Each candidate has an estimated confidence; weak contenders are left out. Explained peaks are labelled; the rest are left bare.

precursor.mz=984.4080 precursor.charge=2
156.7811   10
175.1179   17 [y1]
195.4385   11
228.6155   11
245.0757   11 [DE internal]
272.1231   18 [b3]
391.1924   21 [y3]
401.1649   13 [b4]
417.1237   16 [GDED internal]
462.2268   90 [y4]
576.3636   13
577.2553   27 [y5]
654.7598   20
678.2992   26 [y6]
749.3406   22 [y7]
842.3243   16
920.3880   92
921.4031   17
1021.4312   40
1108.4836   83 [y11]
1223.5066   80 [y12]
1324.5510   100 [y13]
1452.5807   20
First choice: VGDEDQTDSTGNATDASER (prob. 0.99)
Theoretical neutral mass: 1966.7988 Da
Precursor error: +1.3 ppm
Bond coverage: 11 of 18
Precursor neutral mass: 1966.801 Da
Order taken from the database: V1-D3, D5-Q6, S9-N12, S17-E18

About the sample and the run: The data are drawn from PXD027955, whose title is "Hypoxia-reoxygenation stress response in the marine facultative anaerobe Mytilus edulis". The sample is from Mytilus edulis. Digestive gland mitochondria; Pro-Q Diamond phosphoprotein enrichment; short SDS-PAGE, in-gel reduction, alkylation, trypsin digestion, StageTip cleanup; nano-LC reversed phase ESI-MS/MS on Q Exactive Plus, label-free. Sample conditions: material: digestive gland mitochondria; extract: phosphoprotein enrichment; treatment: normoxic control. Digested with trypsin.